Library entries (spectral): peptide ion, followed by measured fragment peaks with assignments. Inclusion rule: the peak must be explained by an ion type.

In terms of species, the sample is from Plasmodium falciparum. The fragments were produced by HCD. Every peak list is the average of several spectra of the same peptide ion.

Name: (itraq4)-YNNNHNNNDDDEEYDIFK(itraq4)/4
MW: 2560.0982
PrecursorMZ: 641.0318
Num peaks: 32
102.0550 15 Imm-E
110.0715 17 Imm-H
136.0760 85 Imm-Y
145.1081 15 intact tag
229.0938 7 int(NN)
230.0777 5 int(ND)
279.0982 10 int(YD)
291.2159 77 y1
308.1741 5 b1
394.1848 5 b5^2
438.2853 100 y2
451.2068 10 b6^2
508.2280 8 b7^2
536.2589 7 b3
551.3700 22 y3
556.7367 5 b8-NH3^2
565.2494 7 b8^2
614.2498 7 b9-NH3^2
622.7644 9 b9^2
650.3046 15 b4
666.3975 18 y4
671.7652 8 b10-NH3^2
680.2772 10 b10^2
728.7843 5 b11-H2O^2
729.2794 19 b11-NH3^2
737.7920 24 b11^2
787.3624 9 b5
793.8007 7 b12-NH3^2
802.3136 13 b12^2
829.4625 6 y5
866.8351 7 b13^2
1005.8760 5 b15^2
Certainty: 99%

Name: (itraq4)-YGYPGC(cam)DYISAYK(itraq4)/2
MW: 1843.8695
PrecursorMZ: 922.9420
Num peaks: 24
136.0758 17 Imm-Y
145.1085 20 intact tag
155.0811 3 int(PG)
280.1779 5 a1
291.2149 48 y1
308.1723 10 b1
315.1119 6 int(PGC(cam))
365.1942 9 b2
430.1397 17 int(PGC(cam)D)
454.2784 36 y2
500.2627 100 a3
525.3159 19 y3
528.2577 60 b3
593.2025 12 int(PGC(cam)DY)
594.3368 4 y4-H2O
612.3476 52 y4
659.3160 6 y10^2
706.2863 5 int(PGC(cam)DYI)
725.4337 13 y5
888.4942 16 y6
957.3873 9 b7
1003.5214 5 y7
1120.4592 3 b8
1317.6259 16 y10
Certainty: 99%

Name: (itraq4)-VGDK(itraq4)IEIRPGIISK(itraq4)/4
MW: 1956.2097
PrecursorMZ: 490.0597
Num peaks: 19
145.1087 49 intact tag
216.1828 8 a1
244.1774 9 b1
291.2153 100 y1
344.7155 12 b4^2
378.2477 81 y2
400.5850 8 b8^3
401.2580 10 b5^2
416.2270 54 b3
465.7793 37 b6^2
514.3420 70 y8^2
514.6719 91 y11^3
572.0217 47 y13^3
578.8638 13 y9^2
591.8595 20 b8-NH3^2
635.4065 15 y10^2
661.4396 8 y5
668.8979 9 b10-NH3^2
758.4928 23 y6
Certainty: 99%